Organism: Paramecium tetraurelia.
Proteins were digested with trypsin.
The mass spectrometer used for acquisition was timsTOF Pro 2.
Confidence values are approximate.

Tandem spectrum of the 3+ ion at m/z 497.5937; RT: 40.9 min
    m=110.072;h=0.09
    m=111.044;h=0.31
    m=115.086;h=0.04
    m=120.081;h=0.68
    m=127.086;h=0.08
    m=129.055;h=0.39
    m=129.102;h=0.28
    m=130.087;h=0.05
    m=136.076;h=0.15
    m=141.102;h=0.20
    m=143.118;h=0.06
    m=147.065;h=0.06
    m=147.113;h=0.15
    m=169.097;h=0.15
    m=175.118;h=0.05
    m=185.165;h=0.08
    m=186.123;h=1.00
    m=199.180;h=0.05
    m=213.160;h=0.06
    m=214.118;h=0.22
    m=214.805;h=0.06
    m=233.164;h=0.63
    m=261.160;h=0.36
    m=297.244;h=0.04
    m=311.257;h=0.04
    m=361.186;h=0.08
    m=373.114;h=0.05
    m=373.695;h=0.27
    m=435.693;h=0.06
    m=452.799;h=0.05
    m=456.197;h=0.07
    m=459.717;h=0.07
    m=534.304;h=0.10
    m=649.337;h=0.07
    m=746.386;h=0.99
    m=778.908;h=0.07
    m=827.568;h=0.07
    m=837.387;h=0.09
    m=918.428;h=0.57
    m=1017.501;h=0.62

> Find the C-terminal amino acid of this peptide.
K = lysine.

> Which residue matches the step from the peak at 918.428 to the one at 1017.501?
The step is 99.073; valine (V) has residue mass 99.068 and matches it.

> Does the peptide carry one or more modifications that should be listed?
Yes. Present: carbamidomethylation on C10.

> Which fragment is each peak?
a2: 186.123
y6: 746.386
imm F: 120.081
int. FI-CO: 233.164
y9: 1017.501
y8: 918.428
int. FI: 261.160
y1-H2O: 129.102
y6 2+: 373.695
b2: 214.118
y1: 147.113
y4: 534.304
b3: 361.186
int. IV-CO: 185.165
y5: 649.337
y8 2+: 459.717
int. IV: 213.160
int. PDC(cam): 373.114
y1-NH3: 130.087

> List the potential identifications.
1. NVFIVGDPDC(cam)VKK 0.99

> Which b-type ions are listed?
b2 and b3.

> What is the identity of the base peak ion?
m/z 186.123 = a2; the first 2 residues (NV), charge 1+, minus CO.

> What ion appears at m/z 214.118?
The peak at m/z 214.118 is the ion b2, which here means the first 2 residues (NV), charge 1+.

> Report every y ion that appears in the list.
y1, y4, y5, y6, y8 and y9.